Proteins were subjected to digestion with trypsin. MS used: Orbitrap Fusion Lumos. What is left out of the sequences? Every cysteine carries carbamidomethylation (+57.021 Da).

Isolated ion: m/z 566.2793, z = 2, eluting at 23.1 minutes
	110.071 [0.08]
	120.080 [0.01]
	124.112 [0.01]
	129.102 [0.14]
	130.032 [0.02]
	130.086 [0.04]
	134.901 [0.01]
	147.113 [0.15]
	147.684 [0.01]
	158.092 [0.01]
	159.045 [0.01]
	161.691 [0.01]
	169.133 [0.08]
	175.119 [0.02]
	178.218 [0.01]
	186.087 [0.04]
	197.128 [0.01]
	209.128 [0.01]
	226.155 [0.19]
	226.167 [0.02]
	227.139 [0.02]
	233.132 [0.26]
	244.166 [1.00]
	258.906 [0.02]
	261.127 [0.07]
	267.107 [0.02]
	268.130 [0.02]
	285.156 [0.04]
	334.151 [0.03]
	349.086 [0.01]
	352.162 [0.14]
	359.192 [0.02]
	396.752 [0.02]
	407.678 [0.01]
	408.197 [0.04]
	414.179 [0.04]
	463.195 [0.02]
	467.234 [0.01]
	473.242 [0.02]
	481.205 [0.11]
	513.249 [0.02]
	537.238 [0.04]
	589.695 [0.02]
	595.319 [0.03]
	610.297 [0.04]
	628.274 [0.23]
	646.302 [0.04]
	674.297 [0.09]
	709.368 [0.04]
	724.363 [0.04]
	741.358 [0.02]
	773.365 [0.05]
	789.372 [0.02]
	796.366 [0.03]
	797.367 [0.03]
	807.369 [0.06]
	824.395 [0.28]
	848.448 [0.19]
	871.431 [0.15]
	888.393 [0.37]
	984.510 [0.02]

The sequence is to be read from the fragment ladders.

Precursor m/z 566.2793 at 2+ works out to 1130.544 Da neutral mass.

The y ions, taken from the C-terminus, build up from water plus a proton (19.018):
y1 147.113: +128.095 = K
y2 244.166: +97.053 = P
y3 359.192: +115.026 = D
y5 595.319: +236.127 = a gap that may be H + V (this step gives no order)
y6 724.363: +129.044 = E
y7 871.431: +147.068 = F
y8 984.510: +113.079 = L/I
Spacing between the final y ion and MH+: 147.04 = M(+15.99)

b ladder from the N-terminus, baseline proton = 1.007:
b2 261.127: +260.120 = a gap that may be L/I + M(+15.99), or P + Y (this step gives no order)
b3 408.197: +147.070 = F
b4 537.238: +129.041 = E
b5 674.297: +137.059 = H
b6 773.365: +99.068 = V
b7 888.393: +115.028 = D
Delta mass, final b ion to full peptide (MH+ minus water): 225.15 = a gap that may be K + P (this step gives no order)

M(ox)IFEHVDPK is the matched peptide, and its calculated mass is 1130.543 Da. The mass differences alone cannot distinguish L from I.

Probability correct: 0.99
Fragment annotation: 110.071 immonium H, 120.080 immonium F, 129.102 y1-H2O, 130.086 y1-NH3, 147.113 y1, 197.128 b2-CH4SO, 226.155 y2-H2O, 227.139 y2-NH3, 233.132 a2, 244.166 y2, 261.127 b2, 267.107 EH internal, 352.162 HVD internal, 359.192 y3, 408.197 b3, 414.179 FEH internal, 473.242 b4-CH4SO, 481.205 EHVD internal, 513.249 FEHV internal, 537.238 b4, 595.319 y5, 610.297 b5-CH4SO, 646.302 a5, 674.297 b5, 709.368 b6-CH4SO, 724.363 y6, 773.365 b6, 824.395 b7-CH4SO, 871.431 y7, 888.393 b7, 984.510 y8